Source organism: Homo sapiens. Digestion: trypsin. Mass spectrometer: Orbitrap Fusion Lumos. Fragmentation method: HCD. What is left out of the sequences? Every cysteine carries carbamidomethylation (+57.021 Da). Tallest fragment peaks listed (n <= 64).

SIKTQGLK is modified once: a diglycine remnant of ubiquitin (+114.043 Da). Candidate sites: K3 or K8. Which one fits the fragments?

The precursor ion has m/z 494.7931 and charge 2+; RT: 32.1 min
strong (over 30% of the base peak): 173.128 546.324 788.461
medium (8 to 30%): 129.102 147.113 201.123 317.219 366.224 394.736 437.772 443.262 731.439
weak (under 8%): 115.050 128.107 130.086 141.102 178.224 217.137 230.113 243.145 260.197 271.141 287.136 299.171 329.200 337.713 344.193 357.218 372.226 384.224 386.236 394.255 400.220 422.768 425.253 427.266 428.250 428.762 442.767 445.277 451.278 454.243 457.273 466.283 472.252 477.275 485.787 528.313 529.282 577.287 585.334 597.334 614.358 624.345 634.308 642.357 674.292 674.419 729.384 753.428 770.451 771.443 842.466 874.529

Site = K3; peptide = SIK(+114.04)TQGLK. The signal assigned to y1 at 147.113, y3 at 317.219 and y5 at 546.324 is compatible with K3 and not with K8.

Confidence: very high, 99%
Fragment assignments: 173.13 a2, 788.46 y6, 546.32 y5, 201.12 b2, 317.22 y3, 147.11 y1, 394.74 y6²⁺, 443.26 b3, 129.10 y1-H2O, 445.28 y4, 451.28 y7²⁺, 770.45 y6-H2O, 428.25 y4-NH3, 130.09 y1-NH3, 771.44 y6-NH3, 472.25 internal K(+114.04)TQ, 485.79 prec-H2O²⁺, 528.31 y5-H2O, 427.27 y4-H2O, 260.20 y2, 287.14 internal TQG, 344.19 internal K(+114.04)T, 400.22 internal TQGL, 442.77 y7-NH3²⁺, 454.24 internal K(+114.04)TQ-H2O, 425.25 b3-H2O, 299.17 internal QGL, 585.33 internal IK(+114.04)TQ, 230.11 internal TQ, 842.47 b7, 729.38 b6